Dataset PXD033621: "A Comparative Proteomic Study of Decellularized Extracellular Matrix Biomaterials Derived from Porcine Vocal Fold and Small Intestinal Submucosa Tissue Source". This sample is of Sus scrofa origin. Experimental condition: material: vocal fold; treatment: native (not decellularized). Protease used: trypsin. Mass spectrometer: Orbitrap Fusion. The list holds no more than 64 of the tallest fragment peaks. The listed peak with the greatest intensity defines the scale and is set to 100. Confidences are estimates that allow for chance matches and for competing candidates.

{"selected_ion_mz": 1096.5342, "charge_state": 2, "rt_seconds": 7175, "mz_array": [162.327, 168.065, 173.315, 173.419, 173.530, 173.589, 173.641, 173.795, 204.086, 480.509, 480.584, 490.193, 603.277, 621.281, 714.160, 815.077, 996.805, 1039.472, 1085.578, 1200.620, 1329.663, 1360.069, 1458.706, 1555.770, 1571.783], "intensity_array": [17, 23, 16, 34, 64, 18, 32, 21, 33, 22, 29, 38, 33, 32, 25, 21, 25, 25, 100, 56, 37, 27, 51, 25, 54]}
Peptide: SFSDALIEEDPQAALEELSK
Probability correct: 90%
Precursor error: +0.3 ppm
Intensity explained: 47%
Neutral mass: 2191.054 Da
Fragment matches: 490.193 b5-H2O | 603.277 b6-H2O | 621.281 b6 | 1085.578 y10 | 1200.620 y11 | 1329.663 y12 | 1458.706 y13 | 1571.783 y14